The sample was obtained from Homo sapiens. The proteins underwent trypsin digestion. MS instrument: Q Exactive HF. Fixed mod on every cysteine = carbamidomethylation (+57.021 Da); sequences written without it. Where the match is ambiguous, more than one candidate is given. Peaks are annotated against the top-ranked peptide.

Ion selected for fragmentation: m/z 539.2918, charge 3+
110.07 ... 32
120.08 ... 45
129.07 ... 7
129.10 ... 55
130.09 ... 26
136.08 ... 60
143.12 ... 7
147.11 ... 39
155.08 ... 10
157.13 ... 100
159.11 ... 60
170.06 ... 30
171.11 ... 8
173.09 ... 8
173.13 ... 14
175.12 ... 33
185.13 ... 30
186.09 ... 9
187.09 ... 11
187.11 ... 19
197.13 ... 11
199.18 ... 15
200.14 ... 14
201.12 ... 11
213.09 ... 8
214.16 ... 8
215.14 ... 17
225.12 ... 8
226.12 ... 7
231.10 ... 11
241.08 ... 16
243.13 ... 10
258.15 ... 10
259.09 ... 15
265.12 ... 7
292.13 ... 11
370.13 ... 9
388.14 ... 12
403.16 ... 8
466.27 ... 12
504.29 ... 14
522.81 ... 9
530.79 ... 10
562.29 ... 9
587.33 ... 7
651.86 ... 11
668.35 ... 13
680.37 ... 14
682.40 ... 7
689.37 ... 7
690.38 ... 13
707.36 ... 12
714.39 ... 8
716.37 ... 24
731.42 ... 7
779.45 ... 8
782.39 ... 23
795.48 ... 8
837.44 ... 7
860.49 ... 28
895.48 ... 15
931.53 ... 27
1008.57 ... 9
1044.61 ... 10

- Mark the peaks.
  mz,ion
157.13,a2
129.10,y1-H2O
147.11,y1
185.13,b2
860.49,y8
931.53,y9
130.09,y1-NH3
716.37,y13²⁺
690.38,y6
388.14,internal-EEE
466.27,y9²⁺
707.36,y13-H2O²⁺
651.86,y12²⁺
1044.61,y10
258.15,y2-H2O
562.29,y5
522.81,y10²⁺
370.13,internal-EEE-H2O
587.33,y11²⁺

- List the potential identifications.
  ALEEELAGLKNTAEK [99%]

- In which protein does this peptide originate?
  Structural maintenance of chromosomes protein 2 (SMC2, O95347), residues 697 to 711.

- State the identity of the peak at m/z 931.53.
  m/z: 931.53 | Ion: y9 | Description: the last 9 residues (AGLKNTAEK), charge 1+

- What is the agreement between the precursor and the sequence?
  The m/z should be 539.2894 in theory, so the error is +4.4 ppm.